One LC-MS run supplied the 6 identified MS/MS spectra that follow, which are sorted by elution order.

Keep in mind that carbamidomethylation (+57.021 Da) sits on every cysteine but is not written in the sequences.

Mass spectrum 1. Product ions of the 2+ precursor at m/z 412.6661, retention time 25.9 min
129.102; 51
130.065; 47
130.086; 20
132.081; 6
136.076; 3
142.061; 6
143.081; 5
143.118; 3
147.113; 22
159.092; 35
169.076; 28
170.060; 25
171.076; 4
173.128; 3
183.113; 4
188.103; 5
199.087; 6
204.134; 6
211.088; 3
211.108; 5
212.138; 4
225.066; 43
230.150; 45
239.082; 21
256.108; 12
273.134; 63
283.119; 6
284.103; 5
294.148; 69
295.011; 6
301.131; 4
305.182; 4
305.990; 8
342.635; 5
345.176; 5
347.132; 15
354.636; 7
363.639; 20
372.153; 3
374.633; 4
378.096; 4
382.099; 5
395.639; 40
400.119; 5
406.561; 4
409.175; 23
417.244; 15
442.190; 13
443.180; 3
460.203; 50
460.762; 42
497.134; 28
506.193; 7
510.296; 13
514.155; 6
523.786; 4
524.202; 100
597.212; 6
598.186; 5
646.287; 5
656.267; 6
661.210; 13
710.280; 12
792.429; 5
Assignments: y1-H2O = 129.102, y1-NH3 = 130.086, y1 = 147.113, imm(W) = 159.092, y2-CH4SO = 230.150, a2 = 273.134, b2-H2O = 283.119, b2-NH3 = 284.103, y2 = 294.148, b2 = 301.131, y3-CH4SO = 345.176, y5-NH3 2+ = 347.132, internal DDM[Oxidation] = 378.096, y3 = 409.175, y4-CH4SO = 460.203, y4-H2O = 506.193, b4-NH3 = 514.155, y4 = 524.202, y5-CH4SO = 646.287, y5 = 710.280
Suggested sequence: NWDDM[Oxidation]K
Est. probability: 0.99
Runners-up: nothing close
Chemical formula: C34H49N9O13S; Matched intensity: 52%; Cleavages seen: 5 of 5; Precursor neutral mass: 823.318 Da; Order taken from the database: none

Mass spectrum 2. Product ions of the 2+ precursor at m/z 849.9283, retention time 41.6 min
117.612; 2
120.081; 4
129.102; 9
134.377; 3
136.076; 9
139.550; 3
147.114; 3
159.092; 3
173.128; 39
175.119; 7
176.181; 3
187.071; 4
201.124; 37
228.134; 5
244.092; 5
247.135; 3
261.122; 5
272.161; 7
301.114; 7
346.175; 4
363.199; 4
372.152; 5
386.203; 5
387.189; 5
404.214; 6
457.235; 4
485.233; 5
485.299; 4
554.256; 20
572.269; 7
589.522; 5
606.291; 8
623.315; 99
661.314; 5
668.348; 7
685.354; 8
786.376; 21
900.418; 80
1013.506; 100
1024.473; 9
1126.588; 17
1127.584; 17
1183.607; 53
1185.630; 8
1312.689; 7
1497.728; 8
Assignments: imm(Y) = 136.076, a2 = 173.128, y1 = 175.119, internal AD = 187.071, b2 = 201.124, internal IN = 228.134, internal DQ = 244.092, internal YP = 261.122, b3 = 272.161, internal DQG = 301.114, y3-NH3 = 346.175, y3 = 363.199, internal ADQG = 372.152, b4 = 387.189, b6-H2O = 554.256, b6 = 572.269, y5-NH3 = 606.291, y5 = 623.315, b7 = 685.354, y6 = 786.376, y7 = 900.418, y8 = 1013.506, y9 = 1126.588, y9 iso1 = 1127.584, y10 = 1183.607, y13 = 1497.728
Suggested sequence: SLADQGIINYPYSTR at M+1
Est. probability: 0.90
Runners-up: nothing close
Chemical formula: C75H116N20O25; Matched intensity: 86%; Cleavages seen: 11 of 14; Precursor neutral mass: 1697.842 Da (M+1 peak); Order taken from the database: S1-L2, P11-Y12, S13-T14

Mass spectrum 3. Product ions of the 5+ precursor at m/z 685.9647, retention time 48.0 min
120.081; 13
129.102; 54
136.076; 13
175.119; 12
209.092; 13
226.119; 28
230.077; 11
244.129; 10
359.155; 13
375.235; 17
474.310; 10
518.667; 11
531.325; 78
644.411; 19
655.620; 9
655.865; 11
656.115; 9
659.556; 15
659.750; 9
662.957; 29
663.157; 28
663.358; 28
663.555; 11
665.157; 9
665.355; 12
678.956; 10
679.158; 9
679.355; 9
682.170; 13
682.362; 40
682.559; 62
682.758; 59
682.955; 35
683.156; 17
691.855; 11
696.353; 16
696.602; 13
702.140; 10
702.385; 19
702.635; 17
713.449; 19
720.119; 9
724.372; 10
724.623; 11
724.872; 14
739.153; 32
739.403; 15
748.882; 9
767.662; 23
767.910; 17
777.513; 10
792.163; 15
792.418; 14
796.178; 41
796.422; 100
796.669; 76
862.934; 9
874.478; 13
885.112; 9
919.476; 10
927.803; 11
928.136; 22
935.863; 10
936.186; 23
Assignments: imm(F) = 120.081, imm(Y) = 136.076, y1 = 175.119, b2-H2O = 226.119, b2 = 244.129, b3 = 359.155, y3 = 375.235, y4 = 474.310, y14 3+ = 518.667, y5 = 531.325, y6 = 644.411, precursor-NH3 5+ = 682.362, precursor-NH3 5+ iso1 = 682.559, precursor-NH3 5+ iso2 = 682.758, precursor-NH3 5+ iso3 = 682.955, y13 2+ = 713.449, b22 3+ = 927.803, b22 3+ iso1 = 928.136
Suggested sequence: DKDNFWMTRQEYQEKGVRVLEKLGVTVR at M+1
Est. probability: 0.90
Runners-up: nothing close
Chemical formula: C151H242N44O45S; Matched intensity: 35%; Cleavages seen: 9 of 27; Precursor neutral mass: 3424.787 Da (M+1 peak); Order taken from the database: D1-K2, N4-E14, G16-K22, T26-V27

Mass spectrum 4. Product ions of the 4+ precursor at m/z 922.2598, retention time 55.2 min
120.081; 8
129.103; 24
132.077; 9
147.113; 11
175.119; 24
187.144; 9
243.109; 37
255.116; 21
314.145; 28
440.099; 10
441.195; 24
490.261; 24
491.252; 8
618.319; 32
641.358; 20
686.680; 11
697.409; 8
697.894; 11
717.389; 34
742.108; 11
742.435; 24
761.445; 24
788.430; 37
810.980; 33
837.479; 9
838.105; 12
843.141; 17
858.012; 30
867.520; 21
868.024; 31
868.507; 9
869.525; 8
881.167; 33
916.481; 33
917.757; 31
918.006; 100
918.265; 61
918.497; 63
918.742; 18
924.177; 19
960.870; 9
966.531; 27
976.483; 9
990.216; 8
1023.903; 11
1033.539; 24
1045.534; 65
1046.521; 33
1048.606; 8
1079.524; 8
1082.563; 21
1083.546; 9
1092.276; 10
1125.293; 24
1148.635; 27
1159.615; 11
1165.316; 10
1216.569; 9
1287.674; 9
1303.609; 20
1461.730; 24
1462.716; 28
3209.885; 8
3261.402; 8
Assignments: imm(F) = 120.081, y1 = 175.119, b2 = 243.109, b3 = 314.145, y4 = 490.261, y5 = 618.319, b13 2+ = 697.409, y6 = 717.389, b20 3+ = 742.108, b14 2+ = 761.445, y7 = 788.430, b15 2+ = 810.980, b23 3+ = 843.141, b16 2+ = 867.520, b16 2+ iso1 = 868.024, y8 = 916.481, precursor-NH3 4+ = 917.757, precursor-NH3 4+ iso1 = 918.006, precursor-NH3 4+ iso2 = 918.265, b26 3+ = 966.531, y17 2+ = 976.483, b27 3+ = 990.216, y9 = 1045.534, b19 2+ = 1048.606, b10 = 1082.563, y11 = 1287.674, y13 = 1461.730
Suggested sequence: NQAVKERAQGVVLKVLTNFKSSEIEQAVQSLDR at M+1
Est. probability: 0.90
Runners-up: nothing close
Chemical formula: C159H270N48O52; Matched intensity: 55%; Cleavages seen: 18 of 32; Precursor neutral mass: 3685.010 Da (M+1 peak); Order taken from the database: N1-Q2, V4-G10, V11-L13, T17-F19, S30-D32

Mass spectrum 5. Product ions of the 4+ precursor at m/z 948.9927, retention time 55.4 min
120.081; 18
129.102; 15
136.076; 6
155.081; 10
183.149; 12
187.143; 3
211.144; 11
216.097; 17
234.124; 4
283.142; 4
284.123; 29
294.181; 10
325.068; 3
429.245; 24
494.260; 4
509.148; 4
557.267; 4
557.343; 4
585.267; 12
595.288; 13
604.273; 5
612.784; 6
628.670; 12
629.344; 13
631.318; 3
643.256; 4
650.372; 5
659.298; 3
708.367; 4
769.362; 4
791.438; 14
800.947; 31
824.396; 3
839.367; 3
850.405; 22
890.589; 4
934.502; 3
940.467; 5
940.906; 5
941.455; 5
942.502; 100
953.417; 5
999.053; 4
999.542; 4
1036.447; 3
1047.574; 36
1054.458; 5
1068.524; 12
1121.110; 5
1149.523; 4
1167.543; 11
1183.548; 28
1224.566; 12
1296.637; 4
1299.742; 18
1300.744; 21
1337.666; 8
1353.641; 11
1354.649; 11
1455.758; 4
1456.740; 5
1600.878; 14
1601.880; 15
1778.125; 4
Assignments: imm(F) = 120.081, y1-H2O = 129.102, imm(Y) = 136.076, internal PG = 155.081, internal PI-CO = 183.149, internal PI = 211.144, b2 = 216.097, internal PAN = 283.142, internal PGE = 284.123, y4 = 429.245, internal PIPGE = 494.260, y5 = 557.343, internal PGEPGF = 585.267, b11-NH3 2+ = 604.273, b11 2+ = 612.784, y18 3+ = 628.670, y12 2+ = 650.372, b6 = 659.298, y7 = 791.438, y15 2+ = 800.947, b15 2+ = 850.405, y18 2+ = 942.502, b8 = 953.417, y19 2+ = 999.053, b9-H2O = 1036.447, y20 2+ = 1047.574, b9 = 1054.458, y21 2+ = 1121.110, b10-H2O = 1149.523, b10 = 1167.543, b11 = 1224.566, y12 = 1299.742, y12 iso1 = 1300.744, b12 = 1337.666, y15 = 1600.878, y15 iso1 = 1601.880
Suggested sequence: SQGEKEMYTLGITNFPIPGEPGFPLNAIYAKPANK
Est. probability: 0.90
Runners-up: nothing close
Chemical formula: C174H266N42O51S; Matched intensity: 75%; Cleavages seen: 16 of 34; Precursor neutral mass: 3791.942 Da; Order taken from the database: S1-Q2, G3-E6, M7-Y8, T13-N14, P18-E20, P21-F23, P24-I28, Y29-A30, P32-K35

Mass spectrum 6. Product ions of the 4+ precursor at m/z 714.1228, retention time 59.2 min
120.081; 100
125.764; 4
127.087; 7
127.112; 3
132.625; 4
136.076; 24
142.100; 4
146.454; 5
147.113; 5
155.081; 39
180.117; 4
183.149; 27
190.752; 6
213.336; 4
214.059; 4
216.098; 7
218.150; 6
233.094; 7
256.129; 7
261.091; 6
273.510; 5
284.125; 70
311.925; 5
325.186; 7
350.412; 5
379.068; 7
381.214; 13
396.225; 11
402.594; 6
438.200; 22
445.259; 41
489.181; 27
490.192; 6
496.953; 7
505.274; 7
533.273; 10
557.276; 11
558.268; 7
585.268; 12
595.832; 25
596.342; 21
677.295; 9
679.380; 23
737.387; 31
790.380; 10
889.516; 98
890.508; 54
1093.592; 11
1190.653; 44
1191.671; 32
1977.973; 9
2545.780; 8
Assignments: imm(F) = 120.081, internal PG-CO = 127.087, imm(Y) = 136.076, y1 = 147.113, internal PG = 155.081, internal TN = 216.098, y2 = 218.150, a2 = 233.094, b2 = 261.091, internal PGE = 284.125, internal PLN = 325.186, y3 = 381.214, internal PLNA = 396.225, internal PGEPG = 438.200, y8 2+ = 445.259, internal PGEPGF = 585.268, y11 2+ = 595.832, b6-H2O = 677.295, y6 = 679.380, y14 2+ = 737.387, b7-H2O = 790.380, y8 = 889.516, y10 = 1093.592, y11 = 1190.653
Suggested sequence: EMYTLGITNFPIPGEPGFPLNAIYAK
Est. probability: 0.90
Runners-up: nothing close
Chemical formula: C135H201N29O37S; Matched intensity: 68%; Cleavages seen: 9 of 25; Precursor neutral mass: 2852.462 Da; Order taken from the database: E1-M2, Y3-I12, P13-E15, G17-F18, P19-L20, N21-I23

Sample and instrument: Sample organism: Homo sapiens. Protease used: trypsin. The peptide ions were fragmented by HCD.